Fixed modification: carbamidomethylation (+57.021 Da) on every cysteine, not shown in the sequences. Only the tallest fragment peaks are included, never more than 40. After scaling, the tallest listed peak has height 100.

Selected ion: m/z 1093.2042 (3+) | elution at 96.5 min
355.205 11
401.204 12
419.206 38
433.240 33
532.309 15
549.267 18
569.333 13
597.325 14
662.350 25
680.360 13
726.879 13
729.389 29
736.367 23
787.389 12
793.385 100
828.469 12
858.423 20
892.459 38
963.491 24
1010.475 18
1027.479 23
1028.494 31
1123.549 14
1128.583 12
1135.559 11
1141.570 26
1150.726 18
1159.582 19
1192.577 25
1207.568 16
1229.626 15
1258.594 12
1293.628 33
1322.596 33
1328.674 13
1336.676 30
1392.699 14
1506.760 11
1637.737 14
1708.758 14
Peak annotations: b4 = 401.204, y4 = 433.240, y5 = 532.309, int. PTIVAD = 597.325, y8-CH4SO = 729.389, y7 = 736.367, b8 = 787.389, y8 = 793.385, b9 = 858.423, y9 = 892.459, y10 = 963.491, b11-H2O = 1028.494, b12-H2O = 1141.570, b12 = 1159.582, y12 = 1207.568, y13-CH4SO = 1258.594, y13 = 1322.596, y16 = 1637.737, y17 = 1708.758
Hits:
  LASEIDSAASTLPTIVADSLDDEAVGGM[Oxidation]VSQAK (prob. 0.90)
Molecular formula: C137H229N35O55S
Precursor mass error: -0.3 ppm
Source protein: Saccharopine dehydrogenase NADP binding domain-containing protein (Esi_0070_0139, D8LSB2)
Protein positions: 57-89
Protein's organism: Ectocarpus siliculosus

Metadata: The sample was obtained from Ectocarpus siliculosus. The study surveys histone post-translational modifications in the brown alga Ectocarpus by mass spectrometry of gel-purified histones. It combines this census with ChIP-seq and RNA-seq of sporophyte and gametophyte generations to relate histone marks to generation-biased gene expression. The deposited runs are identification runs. Experimental condition: strain: Ec32; material: histones from isolated nuclei; extract: acid-extracted histones, SDS-PAGE gel band, protease digest. Enzymatic digestion was performed using trypsin. Spectra from Q Exactive HF-X, fragmentation method HCD.